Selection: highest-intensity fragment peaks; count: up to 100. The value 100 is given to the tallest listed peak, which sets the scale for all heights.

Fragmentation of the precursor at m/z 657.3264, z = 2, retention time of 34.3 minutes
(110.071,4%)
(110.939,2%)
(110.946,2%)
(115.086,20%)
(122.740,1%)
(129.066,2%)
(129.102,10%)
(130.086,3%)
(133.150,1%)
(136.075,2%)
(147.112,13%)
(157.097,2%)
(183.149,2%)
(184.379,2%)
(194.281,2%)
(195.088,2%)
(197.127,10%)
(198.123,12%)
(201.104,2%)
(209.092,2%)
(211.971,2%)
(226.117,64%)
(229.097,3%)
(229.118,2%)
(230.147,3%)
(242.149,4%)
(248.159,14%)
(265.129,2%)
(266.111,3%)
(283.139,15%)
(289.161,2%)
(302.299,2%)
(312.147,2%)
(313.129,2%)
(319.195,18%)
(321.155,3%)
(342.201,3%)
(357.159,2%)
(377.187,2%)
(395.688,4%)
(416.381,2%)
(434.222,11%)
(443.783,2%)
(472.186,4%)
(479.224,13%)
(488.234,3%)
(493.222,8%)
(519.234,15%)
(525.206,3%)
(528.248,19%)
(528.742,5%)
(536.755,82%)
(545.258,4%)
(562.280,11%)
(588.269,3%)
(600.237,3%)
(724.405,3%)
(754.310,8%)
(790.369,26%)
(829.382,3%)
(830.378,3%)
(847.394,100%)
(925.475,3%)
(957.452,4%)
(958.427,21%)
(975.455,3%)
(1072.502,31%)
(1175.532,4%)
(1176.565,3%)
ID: GALPQGPMQN[Deamidated]ATK 0.99
Modified residues: deamidation on N10 | Theoretical neutral mass: 1312.6445 Da | Error: -4.8 ppm | Backbone bonds with an ion: 10 of 12 | Species: Homo sapiens | Precursor neutral mass: 1312.638 Da | Residues whose order the peaks leave open: G1-A2, P7-M8
Assigned peaks: 129.066 b2, 129.102 y1-18, 130.086 y1-17, 147.112 y1, 198.123 int(PQ-28), 201.104 int(PM-28), 226.117 int(PQ), 229.097 int(PM), 230.147 y2-18, 242.149 b3, 248.159 y2, 283.139 int(PQG), 319.195 y3, 357.159 int(PMQ), 395.688 y7(2+), 434.222 y4, 472.186 int(PMQN[Deamidated]), 479.224 y9-18(2+), 488.234 y9(2+), 536.755 y10(2+), 545.258 y5-17, 562.280 y5, 790.369 y7, 829.382 y8-18, 847.394 y8, 958.427 y9-17, 975.455 y9, 1072.502 y10

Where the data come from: Species sampled: Homo sapiens. The spectra were recorded with HCD fragmentation.